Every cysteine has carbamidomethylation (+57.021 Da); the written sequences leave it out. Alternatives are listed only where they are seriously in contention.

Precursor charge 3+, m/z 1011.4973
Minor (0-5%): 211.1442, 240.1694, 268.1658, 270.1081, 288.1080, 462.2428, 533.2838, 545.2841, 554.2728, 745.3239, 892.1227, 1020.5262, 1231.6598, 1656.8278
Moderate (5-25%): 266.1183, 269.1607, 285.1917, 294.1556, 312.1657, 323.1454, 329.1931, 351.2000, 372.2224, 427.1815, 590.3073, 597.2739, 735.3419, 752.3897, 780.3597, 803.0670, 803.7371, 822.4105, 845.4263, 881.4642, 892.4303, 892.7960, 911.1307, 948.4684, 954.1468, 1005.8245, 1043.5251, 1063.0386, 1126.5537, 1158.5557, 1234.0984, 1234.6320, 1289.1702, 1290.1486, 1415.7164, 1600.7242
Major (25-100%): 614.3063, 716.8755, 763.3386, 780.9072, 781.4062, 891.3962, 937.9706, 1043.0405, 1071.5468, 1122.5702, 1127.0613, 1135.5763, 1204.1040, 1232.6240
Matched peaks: 329.1931: y3, 614.3063: y6, 881.4642: y9, 1122.5702: y12, 716.8755: y15²⁺, 752.3897: y16²⁺, 780.9072: y17²⁺, 845.4263: y18²⁺, 937.9706: y20²⁺, 1043.0405: y22²⁺, 1071.5468: y23²⁺, 1135.5763: y24²⁺, 1204.1040: y25²⁺, 1232.6240: y26²⁺, 1289.1702: y27²⁺, 911.1307: y29³⁺, 954.1468: y30³⁺, 763.3386: b8, 891.3962: b9, 1158.5557: b12, 1600.7242: b17, 312.1657: y3-NH3, 597.2739: y6-NH3, 1415.7164: y15-NH3, 1063.0386: y23-NH3²⁺, 1127.0613: y24-NH3²⁺, 745.3239: b8-H2O, 735.3419: a8, 1005.8245: p-NH3³⁺, 211.1442: int PI, 268.1658: int GPI, 323.1454: int GHQ, 533.2838: int PIGHQ, 590.3073: int PIGHQG, 781.4062: y17²⁺ 13C
Candidates: {"GDEGPIGHQGPIGQEGAPGRPGSPGLPGMPGR": 0.90}
Modified residues: none
Molecular formula: C128H202N42O42S
Share of listed intensity explained: 75%
Backbone bonds with an ion: 17 of 31
Protein match: Collagen alpha-2(IV) chain (COL4A2, P08572)
Position in protein: 1453-1484
Species: Homo sapiens
Observed mass: 3031.470 Da
Residues whose order the peaks leave open: G1-D2, G4-P5, P11-I12, G13-Q14, P18-R20, P21-S23, P24-L26, P27-M29, P30-R32

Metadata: Organism: Homo sapiens. Sample details: health: Merkel cell carcinoma; material: extracellular vesicles (exosomes) from cell culture; strain: MCC13. Enzyme used for proteolysis: trypsin. Fragmentation technique: HCD.